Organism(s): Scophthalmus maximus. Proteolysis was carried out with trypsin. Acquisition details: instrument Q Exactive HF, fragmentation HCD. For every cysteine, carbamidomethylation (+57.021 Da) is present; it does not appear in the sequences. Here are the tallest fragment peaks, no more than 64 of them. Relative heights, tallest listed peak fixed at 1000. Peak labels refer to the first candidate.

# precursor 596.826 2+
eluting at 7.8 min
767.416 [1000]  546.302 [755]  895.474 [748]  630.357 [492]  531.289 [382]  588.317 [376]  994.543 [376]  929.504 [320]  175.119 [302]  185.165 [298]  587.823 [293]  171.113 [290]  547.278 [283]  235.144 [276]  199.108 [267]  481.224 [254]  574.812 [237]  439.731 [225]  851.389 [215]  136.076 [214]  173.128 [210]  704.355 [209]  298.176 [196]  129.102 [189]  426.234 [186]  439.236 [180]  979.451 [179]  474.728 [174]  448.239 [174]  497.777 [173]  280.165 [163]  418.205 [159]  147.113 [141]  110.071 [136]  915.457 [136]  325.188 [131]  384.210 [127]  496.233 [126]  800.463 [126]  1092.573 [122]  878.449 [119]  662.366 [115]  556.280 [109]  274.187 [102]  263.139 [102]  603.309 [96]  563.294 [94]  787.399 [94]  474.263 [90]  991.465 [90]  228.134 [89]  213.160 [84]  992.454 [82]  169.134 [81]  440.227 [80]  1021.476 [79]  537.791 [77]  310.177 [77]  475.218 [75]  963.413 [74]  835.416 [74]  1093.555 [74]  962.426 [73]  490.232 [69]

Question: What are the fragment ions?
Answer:
m/z 175.119: y1 +R
m/z 418.205: y3 +NE
m/z 531.289: y4 +I
m/z 630.357: y5 +V
m/z 767.416: y6 +H
m/z 384.210: y6 2+
m/z 895.474: y7 +Q
m/z 448.239: y7 2+
m/z 994.543: y8 +V
m/z 497.777: y8 2+
m/z 546.302: y9 2+ +P
m/z 199.108: b2 +TP
m/z 298.176: b3 +V
m/z 426.234: b4 +Q
m/z 563.294: b5 +H
m/z 662.366: b6 +V
m/z 878.449: y7-NH3
m/z 439.236: y7-H2O 2+
m/z 439.731: y7-NH3 2+
m/z 537.791: y9-NH3 2+
m/z 280.165: b3-H2O
m/z 171.113: a2
m/z 587.823: p-H2O 2+
m/z 588.317: p-NH3 2+
m/z 185.165: internal-VI-CO
m/z 213.160: internal-VI
m/z 228.134: internal-VQ
m/z 325.188: internal-PVQ
m/z 110.071: H immonium

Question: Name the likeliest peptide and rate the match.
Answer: TPVQHVINER
Match confidence: secure

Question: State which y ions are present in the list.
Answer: y1, y3, y4, y5, y6, y7, y8 and y9.

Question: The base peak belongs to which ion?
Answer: The peak at m/z 767.416 is assigned to y6, which represents the last 6 residues (HVINER), charge 1+.

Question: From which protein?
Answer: Bifunctional UDP-N-acetylglucosamine 2-epimerase/N-acetylmannosamine kinase (SMAX5B_007359, A0A2U9BPI2), residues 726 to 735; the same sequence is also encoded elsewhere (other genes: 2).

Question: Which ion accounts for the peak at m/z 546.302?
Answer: At m/z 546.302: y9 2+, corresponding to the last 9 residues (PVQHVINER), charge 2+.